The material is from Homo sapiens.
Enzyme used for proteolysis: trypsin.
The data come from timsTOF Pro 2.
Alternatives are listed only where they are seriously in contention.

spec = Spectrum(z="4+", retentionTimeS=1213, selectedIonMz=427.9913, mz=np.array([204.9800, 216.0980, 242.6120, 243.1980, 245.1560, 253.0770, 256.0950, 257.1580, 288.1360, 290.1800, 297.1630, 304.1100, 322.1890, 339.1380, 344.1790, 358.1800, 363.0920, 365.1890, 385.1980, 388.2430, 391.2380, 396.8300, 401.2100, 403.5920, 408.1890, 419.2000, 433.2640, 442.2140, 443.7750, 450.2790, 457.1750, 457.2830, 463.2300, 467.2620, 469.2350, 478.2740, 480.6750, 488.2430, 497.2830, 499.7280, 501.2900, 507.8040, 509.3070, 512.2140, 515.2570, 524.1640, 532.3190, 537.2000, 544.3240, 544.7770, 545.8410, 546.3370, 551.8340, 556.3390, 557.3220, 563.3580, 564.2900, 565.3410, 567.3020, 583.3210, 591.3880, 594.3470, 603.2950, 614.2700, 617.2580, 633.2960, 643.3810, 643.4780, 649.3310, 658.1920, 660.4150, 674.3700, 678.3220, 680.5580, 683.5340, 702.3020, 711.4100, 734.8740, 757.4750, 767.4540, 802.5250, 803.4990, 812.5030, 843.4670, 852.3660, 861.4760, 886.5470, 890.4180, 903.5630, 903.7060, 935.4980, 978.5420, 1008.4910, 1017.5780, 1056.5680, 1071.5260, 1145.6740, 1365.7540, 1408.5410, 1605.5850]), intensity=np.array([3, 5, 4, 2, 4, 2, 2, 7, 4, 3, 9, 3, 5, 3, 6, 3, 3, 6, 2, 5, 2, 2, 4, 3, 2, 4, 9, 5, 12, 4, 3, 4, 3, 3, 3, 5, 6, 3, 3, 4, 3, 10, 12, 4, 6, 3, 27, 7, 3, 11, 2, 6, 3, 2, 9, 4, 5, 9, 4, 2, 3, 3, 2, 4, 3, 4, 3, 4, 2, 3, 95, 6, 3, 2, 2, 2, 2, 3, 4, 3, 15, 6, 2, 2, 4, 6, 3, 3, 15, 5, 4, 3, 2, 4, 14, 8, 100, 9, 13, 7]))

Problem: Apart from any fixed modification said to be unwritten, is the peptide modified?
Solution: Yes, this peptide carries methylation on K10.

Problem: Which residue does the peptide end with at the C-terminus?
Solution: It is lysine (K).

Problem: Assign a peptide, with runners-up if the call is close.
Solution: KQSGYGGQTK(+14.02)PIFRK
Match confidence: 90%

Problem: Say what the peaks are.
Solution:
216.0980  internal QS
257.1580  b(2)
401.2100  b(4)
443.7750  y(7)-NH3(2+)
450.2790  y(3)
507.8040  y(8)-NH3(2+)
546.3370  y(4)-NH3
563.3580  y(4)
603.2950  b(6)-H2O
643.3810  y(5)-NH3
660.4150  y(5)
674.3700  y(12)-H2O(2+)
678.3220  b(7)
802.5250  y(6)
886.5470  y(7)-NH3
903.5630  y(7)
1145.6740  y(10)
1365.7540  y(12)